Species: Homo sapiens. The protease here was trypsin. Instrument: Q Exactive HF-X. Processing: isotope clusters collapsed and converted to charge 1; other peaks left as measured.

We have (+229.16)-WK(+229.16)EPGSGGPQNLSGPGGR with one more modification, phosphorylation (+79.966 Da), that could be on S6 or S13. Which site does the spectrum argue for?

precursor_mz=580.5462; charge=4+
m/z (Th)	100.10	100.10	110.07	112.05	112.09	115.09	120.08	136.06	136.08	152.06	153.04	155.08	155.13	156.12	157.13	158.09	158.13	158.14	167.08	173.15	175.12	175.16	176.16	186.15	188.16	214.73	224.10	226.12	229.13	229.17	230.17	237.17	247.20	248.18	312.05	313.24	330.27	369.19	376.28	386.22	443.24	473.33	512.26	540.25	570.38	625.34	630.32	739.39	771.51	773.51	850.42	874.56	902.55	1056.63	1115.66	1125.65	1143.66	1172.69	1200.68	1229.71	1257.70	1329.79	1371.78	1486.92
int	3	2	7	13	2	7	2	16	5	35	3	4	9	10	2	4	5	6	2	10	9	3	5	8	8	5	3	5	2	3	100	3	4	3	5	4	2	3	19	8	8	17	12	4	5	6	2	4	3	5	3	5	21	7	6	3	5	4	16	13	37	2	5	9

Supporting ion data: b6 at 1143.66, b7 at 1200.68 and b8 at 1257.70. Fit: S13, not S6. S13 carries the modification: (+229.16)-WK(+229.16)EPGSGGPQNLS(+79.97)GPGGR.

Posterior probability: 0.99
Fragment assignments: immonium R-NH3 112.09, y1-NH3 158.09, y1 175.12, whole tag 230.17, y4-NH3 369.19, y4 386.22, y5 443.24, y6-H3PO4 512.26, y7-H3PO4 625.34, y8-H3PO4 739.39, b2 773.51, a3 874.56, b3 902.55, b5 1056.63, a6 1115.66, b6-H2O 1125.65, b6 1143.66, a7 1172.69, b7 1200.68, a8 1229.71, b8 1257.70